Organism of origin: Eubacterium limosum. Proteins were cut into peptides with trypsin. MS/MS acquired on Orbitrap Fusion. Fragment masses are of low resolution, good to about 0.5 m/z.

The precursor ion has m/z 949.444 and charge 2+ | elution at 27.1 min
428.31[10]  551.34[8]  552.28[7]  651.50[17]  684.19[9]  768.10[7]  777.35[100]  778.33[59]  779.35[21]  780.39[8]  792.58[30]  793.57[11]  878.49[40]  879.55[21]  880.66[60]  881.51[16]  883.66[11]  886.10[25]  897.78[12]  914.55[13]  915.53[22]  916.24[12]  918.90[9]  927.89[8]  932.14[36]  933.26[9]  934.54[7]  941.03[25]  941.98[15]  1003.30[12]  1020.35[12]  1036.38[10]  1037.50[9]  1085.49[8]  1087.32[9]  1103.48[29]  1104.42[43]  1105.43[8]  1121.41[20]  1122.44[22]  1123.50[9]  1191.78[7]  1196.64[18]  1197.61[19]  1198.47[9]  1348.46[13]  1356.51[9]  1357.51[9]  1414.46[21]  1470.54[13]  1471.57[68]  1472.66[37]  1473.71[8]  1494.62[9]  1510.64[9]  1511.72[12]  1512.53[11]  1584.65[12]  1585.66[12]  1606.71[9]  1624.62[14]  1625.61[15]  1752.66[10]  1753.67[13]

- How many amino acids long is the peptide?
  It contains 18 residues.

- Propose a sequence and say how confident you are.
  GASVLGGC[Carbamidomethyl]C[Carbamidomethyl]GTTPEYIQK
Reliability: very high, 99%

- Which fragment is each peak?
  428.31 b5, 551.34 y4, 684.19 b8-H2O, 777.35 y6, 778.33 y6 iso1, 792.58 y14^2, 878.49 y7, 879.55 y7 iso1, 1020.35 b11, 1036.38 y9, 1103.48 b12-H2O, 1121.41 b12, 1196.64 y10, 1356.51 y11, 1357.51 y11 iso1, 1470.54 y13, 1510.64 b15

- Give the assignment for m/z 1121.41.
  m/z 1121.41 is b12: the first 12 residues (GASVLGGCCGTT), charge 1+.